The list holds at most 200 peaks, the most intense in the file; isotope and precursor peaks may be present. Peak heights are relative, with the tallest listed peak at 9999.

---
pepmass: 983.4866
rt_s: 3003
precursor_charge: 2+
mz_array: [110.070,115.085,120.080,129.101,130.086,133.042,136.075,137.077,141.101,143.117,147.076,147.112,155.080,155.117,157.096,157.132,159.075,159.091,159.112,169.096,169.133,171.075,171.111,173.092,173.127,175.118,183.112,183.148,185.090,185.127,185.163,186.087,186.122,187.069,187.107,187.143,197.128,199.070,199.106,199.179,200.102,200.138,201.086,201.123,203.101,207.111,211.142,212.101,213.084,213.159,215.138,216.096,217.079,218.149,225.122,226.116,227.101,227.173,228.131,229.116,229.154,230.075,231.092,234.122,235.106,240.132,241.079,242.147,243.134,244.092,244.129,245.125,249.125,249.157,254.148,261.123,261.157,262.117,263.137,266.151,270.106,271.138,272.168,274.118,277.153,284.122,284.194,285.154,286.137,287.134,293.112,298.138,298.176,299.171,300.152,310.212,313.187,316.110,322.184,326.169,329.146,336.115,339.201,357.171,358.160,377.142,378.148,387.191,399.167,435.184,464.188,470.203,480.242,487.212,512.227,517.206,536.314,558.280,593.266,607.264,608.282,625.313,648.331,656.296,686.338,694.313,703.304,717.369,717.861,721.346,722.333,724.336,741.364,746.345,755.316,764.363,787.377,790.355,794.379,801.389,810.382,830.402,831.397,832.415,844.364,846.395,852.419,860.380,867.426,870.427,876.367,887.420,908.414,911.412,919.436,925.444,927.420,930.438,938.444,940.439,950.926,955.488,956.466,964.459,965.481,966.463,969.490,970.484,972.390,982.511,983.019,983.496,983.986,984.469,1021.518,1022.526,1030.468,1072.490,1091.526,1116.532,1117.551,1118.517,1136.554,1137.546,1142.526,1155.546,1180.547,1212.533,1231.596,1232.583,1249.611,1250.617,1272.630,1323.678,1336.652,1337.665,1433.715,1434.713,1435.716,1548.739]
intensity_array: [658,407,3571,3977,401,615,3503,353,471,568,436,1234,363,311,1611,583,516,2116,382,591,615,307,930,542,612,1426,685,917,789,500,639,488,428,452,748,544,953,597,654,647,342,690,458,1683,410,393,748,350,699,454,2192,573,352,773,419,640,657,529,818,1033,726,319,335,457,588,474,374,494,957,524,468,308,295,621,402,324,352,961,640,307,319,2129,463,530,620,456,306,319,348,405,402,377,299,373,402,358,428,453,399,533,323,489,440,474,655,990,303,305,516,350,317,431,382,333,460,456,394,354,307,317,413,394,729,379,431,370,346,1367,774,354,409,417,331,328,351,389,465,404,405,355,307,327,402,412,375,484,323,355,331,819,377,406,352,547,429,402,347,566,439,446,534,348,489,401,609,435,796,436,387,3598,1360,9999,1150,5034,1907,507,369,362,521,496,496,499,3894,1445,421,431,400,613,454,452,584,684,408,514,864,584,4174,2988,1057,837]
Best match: GVNFDPSIN[+0.9840]GGEEITLFR
Probability correct: 80%
Peak identities:
120.08,imm F
129.10,a2
157.10,b2
175.12,y1
230.08,internal N[+0.9840]GG
244.09,internal GGE
271.14,b3
286.14,internal IN[+0.9840]G
298.18,internal PSI
316.11,internal GEE
322.18,y2
377.14,internal NFD
378.15,internal NFD isotope
536.31,y4
625.31,y11++
717.37,y13++
830.40,b8
927.42,b9-H2O
1021.52,y9
1022.53,y9 isotope
1118.52,y10-H2O
1136.55,y10
1232.58,y11-NH3
1249.61,y11
1250.62,y11 isotope
1336.65,y12
1337.67,y12 isotope
1433.72,y13
1434.71,y13 isotope
1435.72,y13 2nd isotope
1548.74,y14

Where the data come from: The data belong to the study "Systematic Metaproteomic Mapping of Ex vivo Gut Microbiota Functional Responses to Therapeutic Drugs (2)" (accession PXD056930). Ex vivo fecal microbiota cultured with drugs; proteins trypsin-digested; label-free nanoLC-MS/MS on C18 tip column, 1 h gradient, Orbitrap Exploris 480, DDA top-15 HCD. Sample details: organism: human gut metagenome; material: feces (ex vivo cultured gut microbiota). The peptides come from proteins digested with trypsin. Instrument: Orbitrap Exploris 480, HCD.